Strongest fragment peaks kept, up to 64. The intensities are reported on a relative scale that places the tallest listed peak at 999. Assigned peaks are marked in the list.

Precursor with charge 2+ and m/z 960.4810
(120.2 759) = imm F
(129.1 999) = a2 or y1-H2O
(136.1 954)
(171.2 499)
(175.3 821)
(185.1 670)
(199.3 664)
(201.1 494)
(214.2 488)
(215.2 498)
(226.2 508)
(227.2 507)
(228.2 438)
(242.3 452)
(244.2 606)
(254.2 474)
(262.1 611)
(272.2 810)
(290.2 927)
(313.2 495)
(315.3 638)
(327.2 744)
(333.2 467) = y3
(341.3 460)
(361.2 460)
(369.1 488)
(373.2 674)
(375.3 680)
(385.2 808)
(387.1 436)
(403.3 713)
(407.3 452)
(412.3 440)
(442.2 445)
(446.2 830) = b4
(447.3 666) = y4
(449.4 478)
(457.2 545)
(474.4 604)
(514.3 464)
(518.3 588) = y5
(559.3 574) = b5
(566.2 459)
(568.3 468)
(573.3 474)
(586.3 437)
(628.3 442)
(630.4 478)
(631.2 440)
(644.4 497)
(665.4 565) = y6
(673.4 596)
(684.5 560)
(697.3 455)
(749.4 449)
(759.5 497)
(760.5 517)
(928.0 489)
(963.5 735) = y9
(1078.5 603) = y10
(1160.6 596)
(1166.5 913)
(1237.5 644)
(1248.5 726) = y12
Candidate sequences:
#1 GVC[+57.0215]ELLGLDALNFANEGK (99%)
Modified residues: carbamidomethylation on C3 | Chemical formula: C83H134N22O28S | Calculated mass: 1918.9459 Da | Bonds covered: 9 of 17 | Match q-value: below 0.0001 | Neutral mass: 1918.947 Da

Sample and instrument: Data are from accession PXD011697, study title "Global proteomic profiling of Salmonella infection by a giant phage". Sample conditions: organism: Salmonella enterica serovar Typhimurium; material: cells; medium: M9CA medium with glucose. Enzyme used for proteolysis: trypsin. The spectra were recorded on Orbitrap Fusion Lumos. Fragment m/z values are accurate only to about 0.5.